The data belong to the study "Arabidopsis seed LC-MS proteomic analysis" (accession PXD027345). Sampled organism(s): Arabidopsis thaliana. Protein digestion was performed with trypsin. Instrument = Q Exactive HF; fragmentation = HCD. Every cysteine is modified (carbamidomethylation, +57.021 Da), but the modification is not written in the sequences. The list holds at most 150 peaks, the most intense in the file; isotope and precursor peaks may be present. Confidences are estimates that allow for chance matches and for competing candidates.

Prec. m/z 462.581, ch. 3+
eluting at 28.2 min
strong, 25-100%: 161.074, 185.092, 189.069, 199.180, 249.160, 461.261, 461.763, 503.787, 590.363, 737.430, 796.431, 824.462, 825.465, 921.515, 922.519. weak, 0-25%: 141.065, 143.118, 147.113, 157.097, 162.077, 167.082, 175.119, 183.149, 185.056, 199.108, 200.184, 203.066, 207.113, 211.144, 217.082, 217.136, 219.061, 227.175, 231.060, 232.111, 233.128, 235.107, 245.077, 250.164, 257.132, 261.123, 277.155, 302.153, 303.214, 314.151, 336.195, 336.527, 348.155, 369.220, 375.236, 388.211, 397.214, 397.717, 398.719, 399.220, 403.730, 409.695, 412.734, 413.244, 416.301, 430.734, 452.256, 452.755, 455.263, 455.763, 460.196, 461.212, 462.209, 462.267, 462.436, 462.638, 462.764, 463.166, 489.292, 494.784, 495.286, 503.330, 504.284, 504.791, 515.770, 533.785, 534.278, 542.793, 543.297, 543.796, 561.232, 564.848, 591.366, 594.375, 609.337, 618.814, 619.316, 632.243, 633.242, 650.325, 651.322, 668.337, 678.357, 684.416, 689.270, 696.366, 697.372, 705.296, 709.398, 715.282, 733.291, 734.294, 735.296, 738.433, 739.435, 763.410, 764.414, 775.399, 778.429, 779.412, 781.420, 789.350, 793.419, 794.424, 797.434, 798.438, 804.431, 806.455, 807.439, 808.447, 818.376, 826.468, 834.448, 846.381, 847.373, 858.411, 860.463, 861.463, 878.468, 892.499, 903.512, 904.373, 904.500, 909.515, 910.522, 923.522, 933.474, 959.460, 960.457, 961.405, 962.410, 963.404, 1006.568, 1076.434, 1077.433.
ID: GMIYPSFSSIRK (99%)
Chemical formula: C63H100N16O17S | Calculated monoisotopic mass: 1384.7173 Da | Cleavages seen: 10 of 11 | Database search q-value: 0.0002 | Measured neutral mass: 1384.721 Da | Stretches of unproven order: G1-M2
Peak labels: 147.113: y1, 157.097: int. PS-CO, 161.074: a2, 162.077: a2 M+1, 167.082: int. PS-H2O, 185.092: int. PS, 189.069: b2, 207.113: int. SF-CO, 233.128: int. YP-CO, 235.107: int. SF, 249.160: int. IY-CO, 250.164: int. IY-CO M+1, 261.123: int. YP, 277.155: int. IY, 302.153: b3, 303.214: y2, 348.155: int. YPS, 369.220: y6^2+, 403.730: y7-H2O^2+, 412.734: y7^2+, 416.301: y3, 452.256: y8-H2O^2+, 452.755: y8-H2O^2+ M+1, 503.330: y4, 533.785: y9-H2O^2+, 534.278: y9-NH3^2+, 542.793: y9^2+, 543.297: y9^2+ M+1, 543.796: y9^2+ M+2, 590.363: y5, 591.366: y5 M+1, 737.430: y6, 738.433: y6 M+1, 739.435: y6 M+2, 806.455: y7-H2O, 807.439: y7-NH3, 808.447: y7-NH3 M+1, 824.462: y7, 825.465: y7 M+1, 826.468: y7 M+2, 903.512: y8-H2O, 921.515: y8, 922.519: y8 M+1, 923.522: y8 M+2